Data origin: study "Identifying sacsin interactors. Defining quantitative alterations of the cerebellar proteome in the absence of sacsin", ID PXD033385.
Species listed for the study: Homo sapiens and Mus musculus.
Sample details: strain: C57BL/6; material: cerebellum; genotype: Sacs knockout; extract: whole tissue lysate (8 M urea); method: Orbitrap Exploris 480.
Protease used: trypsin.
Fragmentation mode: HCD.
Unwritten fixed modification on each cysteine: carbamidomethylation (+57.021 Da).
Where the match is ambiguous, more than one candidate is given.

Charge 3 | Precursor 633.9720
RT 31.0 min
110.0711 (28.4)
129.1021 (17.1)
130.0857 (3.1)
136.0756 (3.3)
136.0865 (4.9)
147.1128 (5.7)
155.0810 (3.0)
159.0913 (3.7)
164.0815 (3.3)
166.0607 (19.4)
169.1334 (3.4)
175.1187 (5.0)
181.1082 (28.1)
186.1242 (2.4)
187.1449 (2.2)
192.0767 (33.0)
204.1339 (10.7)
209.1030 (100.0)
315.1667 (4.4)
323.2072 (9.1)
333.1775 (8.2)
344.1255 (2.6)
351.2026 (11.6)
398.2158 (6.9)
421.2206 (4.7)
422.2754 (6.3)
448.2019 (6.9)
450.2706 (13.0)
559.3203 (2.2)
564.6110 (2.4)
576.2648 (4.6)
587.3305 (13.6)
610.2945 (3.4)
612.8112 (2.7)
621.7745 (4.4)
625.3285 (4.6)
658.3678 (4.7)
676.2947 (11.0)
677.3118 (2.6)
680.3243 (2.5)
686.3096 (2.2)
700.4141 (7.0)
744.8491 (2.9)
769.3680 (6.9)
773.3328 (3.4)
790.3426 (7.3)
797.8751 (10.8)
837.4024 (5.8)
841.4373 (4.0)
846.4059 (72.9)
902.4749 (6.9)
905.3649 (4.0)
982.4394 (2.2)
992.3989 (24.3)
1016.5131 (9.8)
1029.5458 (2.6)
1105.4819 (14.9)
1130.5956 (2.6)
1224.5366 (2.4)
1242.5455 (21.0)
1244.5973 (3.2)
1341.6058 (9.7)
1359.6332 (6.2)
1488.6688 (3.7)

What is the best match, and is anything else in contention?
AHPGPVVHISDNPMDEGK
Match confidence: secure, 99%

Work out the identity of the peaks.
110.0711: immonium H
129.1021: y1-18
130.0857: y1-17
147.1128: y1
155.0810: int. PG
181.1082: a2
186.1242: y2-18
204.1339: y2
209.1030: b2
315.1667: y3-18
333.1775: y3
344.1255: int. PMD
351.2026: int. PGPV
398.2158: b8^2
448.2019: y4
450.2706: int. PGPVV
587.3305: int. PGPVVH
610.2945: y17^3
612.8112: b12^2
621.7745: y11^2
658.3678: b7
676.2947: y6
769.3680: y14^2
790.3426: y7
797.8751: y15^2
837.4024: y16-18^2
846.4059: y16^2
905.3649: y8
992.3989: y9
1105.4819: y10
1224.5366: y11-18
1242.5455: y11
1341.6058: y12